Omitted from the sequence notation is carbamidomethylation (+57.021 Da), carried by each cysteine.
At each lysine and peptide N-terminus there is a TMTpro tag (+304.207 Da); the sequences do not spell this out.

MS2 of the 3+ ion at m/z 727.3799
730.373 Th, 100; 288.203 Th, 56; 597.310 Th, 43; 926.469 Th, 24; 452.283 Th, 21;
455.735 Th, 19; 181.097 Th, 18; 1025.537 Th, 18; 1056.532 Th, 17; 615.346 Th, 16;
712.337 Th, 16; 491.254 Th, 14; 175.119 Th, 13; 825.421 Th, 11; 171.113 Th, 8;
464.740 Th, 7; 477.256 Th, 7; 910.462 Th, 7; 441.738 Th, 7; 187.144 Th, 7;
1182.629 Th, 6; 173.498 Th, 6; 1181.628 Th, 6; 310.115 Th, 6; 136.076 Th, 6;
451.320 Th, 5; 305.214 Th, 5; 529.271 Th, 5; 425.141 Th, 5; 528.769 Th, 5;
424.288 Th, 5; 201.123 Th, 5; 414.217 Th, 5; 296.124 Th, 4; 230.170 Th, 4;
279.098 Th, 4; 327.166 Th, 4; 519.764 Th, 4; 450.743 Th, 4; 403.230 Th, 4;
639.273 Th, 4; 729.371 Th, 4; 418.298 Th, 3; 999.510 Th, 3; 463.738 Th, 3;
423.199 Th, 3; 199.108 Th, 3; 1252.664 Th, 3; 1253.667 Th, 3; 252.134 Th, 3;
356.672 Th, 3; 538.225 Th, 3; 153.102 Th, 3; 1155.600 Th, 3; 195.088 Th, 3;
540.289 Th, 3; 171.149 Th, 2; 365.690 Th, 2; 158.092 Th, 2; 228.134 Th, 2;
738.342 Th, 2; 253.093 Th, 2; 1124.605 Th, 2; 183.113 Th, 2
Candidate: FYDPTAGVVTLDGHDLR (prob. 99%)
Mods: only the fixed ones
Chemical formula: C92[13C]7H151N23[15N]2O30
Calculated mass: 2179.1234 Da
Intensity explained: 78%
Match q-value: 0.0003
Protein: Mitochondrial potassium channel ATP-binding subunit (Abcb8, Q5RKI8)
Location: 505-521
Organism: Rattus norvegicus
Observed mass: 2179.118 Da
Fragment matches: imm. Y at 136.076; y1-NH3 at 158.092; int. PT-CO at 171.113; y1 at 175.119; int. PT-H2O at 181.097; int. VT-H2O at 183.113; int. GH at 195.088; int. PT at 199.108; int. VT at 201.123; int. AGV at 228.134; int. HD at 253.093; int. YD at 279.098; y2 at 288.203; whole tag at 305.214; int. DGH at 310.115; int. PTAG at 327.166; y6^2 at 356.672; y3 at 403.230; int. LDGH at 423.199; a1 at 424.288; int. DGHD at 425.141; b1 at 452.283; y8^2 at 463.738; y4 at 540.289; y5 at 597.310; b2 at 615.346; y6 at 712.337; b3 at 730.373; y7 at 825.421; b5-H2O at 910.462; y8 at 926.469; b6 at 999.510; y9 at 1025.537; b7 at 1056.532; y10 at 1124.605; b8 at 1155.600; y11 at 1181.628; y11 isotope at 1182.629; y12 at 1252.664; y12 isotope at 1253.667

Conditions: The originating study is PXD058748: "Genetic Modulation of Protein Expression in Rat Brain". Species: Rattus norvegicus. The sample: material: whole brain. Cleavage enzyme: trypsin. For these measurements the instrument was Orbitrap Fusion and fragmentation was done by HCD.